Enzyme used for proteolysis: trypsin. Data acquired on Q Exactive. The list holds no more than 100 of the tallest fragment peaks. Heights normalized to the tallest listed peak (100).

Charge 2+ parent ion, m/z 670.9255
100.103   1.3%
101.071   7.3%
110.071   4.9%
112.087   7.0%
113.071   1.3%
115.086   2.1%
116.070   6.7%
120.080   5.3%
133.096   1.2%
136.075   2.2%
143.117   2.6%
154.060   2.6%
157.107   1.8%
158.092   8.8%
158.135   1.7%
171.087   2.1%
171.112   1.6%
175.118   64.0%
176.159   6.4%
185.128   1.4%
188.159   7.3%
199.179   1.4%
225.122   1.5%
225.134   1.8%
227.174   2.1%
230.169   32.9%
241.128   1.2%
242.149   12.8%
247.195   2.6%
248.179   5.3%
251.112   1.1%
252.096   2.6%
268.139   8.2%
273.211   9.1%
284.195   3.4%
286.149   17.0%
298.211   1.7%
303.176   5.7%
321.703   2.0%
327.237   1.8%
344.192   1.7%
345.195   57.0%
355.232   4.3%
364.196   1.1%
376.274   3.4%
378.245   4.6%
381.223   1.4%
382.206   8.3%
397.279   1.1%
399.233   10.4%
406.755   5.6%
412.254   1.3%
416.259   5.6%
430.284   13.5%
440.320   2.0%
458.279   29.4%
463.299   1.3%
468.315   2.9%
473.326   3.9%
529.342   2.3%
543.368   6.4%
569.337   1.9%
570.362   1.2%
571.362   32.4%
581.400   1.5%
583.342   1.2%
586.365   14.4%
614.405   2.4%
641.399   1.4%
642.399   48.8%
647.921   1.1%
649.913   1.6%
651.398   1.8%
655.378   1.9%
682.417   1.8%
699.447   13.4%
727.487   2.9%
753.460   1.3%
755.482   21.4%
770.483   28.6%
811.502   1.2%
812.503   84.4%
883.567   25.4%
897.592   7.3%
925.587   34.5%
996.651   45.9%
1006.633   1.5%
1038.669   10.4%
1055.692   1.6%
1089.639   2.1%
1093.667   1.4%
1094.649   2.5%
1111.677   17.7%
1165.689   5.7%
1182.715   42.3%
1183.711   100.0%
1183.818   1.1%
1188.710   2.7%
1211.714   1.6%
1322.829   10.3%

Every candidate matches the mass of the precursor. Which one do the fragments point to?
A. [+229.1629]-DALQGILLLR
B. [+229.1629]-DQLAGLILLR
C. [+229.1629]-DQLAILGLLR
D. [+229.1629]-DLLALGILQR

D - [+229.1629]-DLLALGILQR. The counts of b and y ions that match are 3 for A, 3 for B, 3 for C and 17 for D.

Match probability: 0.99
Peaks accounted for:
| m/z | ion |
|---|---|
| 101.071 | immonium Q |
| 112.087 | immonium R-NH3 |
| 143.117 | LG-CO internal |
| 157.107 | y1-H2O |
| 158.092 | y1-NH3 |
| 171.112 | LG internal |
| 175.118 | y1 |
| 185.128 | LA internal |
| 199.179 | LL-CO internal |
| 227.174 | LL internal |
| 230.169 | cleaved tag |
| 242.149 | LQ internal |
| 284.195 | LGI internal |
| 286.149 | y2-NH3 |
| 298.211 | LLA internal |
| 303.176 | y2 |
| 345.195 | b1 |
| 355.232 | ILQ internal |
| 397.279 | LGIL internal |
| 399.233 | y3-NH3 |
| 412.254 | GILQ internal |
| 416.259 | y3 |
| 430.284 | a2 |
| 458.279 | b2 |
| 529.342 | y4 |
| 543.368 | a3 |
| 569.337 | y5-NH3 |
| 571.362 | b3 |
| 586.365 | y5 |
| 614.405 | a4 |
| 642.399 | b4 |
| 682.417 | y6-NH3 |
| 699.447 | y6 |
| 727.487 | a5 |
| 753.460 | y7-NH3 |
| 755.482 | b5 |
| 770.483 | y7 |
| 812.503 | b6 |
| 883.567 | y8 |
| 897.592 | a7 |
| 925.587 | b7 |
| 996.651 | y9 |
| 1038.669 | b8 |